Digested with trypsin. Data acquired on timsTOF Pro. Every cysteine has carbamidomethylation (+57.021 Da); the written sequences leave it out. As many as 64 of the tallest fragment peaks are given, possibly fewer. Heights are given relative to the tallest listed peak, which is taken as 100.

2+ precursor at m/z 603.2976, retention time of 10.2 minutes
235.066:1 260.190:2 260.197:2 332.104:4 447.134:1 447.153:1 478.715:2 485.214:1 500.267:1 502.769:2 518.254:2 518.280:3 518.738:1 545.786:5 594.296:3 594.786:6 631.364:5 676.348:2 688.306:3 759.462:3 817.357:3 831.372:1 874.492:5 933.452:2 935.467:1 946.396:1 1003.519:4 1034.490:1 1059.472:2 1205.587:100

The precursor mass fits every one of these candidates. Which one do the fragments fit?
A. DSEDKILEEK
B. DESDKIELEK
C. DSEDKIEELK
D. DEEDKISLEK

It is C, DSEDKIEELK.

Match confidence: firm, 99%
Peaks accounted for: y2 260.197, b3 332.104, b4 447.134, y4-H2O 500.267, y4 518.280, y9++ 545.786, p-H2O++ 594.296, p-NH3++ 594.786, y5 631.364, b6 688.306, y6 759.462, b7 817.357, y7 874.492, b8 946.396, y8 1003.519, b9 1059.472, p 1205.587